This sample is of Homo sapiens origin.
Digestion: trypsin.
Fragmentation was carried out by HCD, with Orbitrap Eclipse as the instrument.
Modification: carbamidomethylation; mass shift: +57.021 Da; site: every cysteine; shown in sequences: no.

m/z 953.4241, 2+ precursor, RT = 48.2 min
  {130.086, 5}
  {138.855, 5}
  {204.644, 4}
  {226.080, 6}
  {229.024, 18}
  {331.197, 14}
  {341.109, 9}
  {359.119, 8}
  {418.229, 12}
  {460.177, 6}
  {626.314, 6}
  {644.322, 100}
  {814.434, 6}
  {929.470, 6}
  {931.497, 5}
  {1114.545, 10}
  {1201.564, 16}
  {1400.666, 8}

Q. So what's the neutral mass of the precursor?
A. It comes to 1904.834 Da, via (m/z − 1.00728) × 2.

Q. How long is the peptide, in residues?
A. Residue count: 18.

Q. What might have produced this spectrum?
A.
  ENDFAQSGQDAVPESPSK: 0.99

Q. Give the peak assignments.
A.
* 644.322 = y6
* 1201.564 = y12
* 331.197 = y3
* 418.229 = y4
* 1114.545 = y11
* 341.109 = b3-H2O
* 359.119 = b3
* 1400.666 = y14
* 226.080 = b2-H2O
* 929.470 = y9
* 814.434 = y8
* 626.314 = y6-H2O
* 130.086 = y1-NH3

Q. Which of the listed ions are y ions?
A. y3, y4, y6, y8, y9, y11, y12 and y14.

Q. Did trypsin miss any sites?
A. Zero missed sites.

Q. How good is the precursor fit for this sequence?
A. The m/z calculates to 953.4267, so the error is -2.7 ppm.

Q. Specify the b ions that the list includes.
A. b3.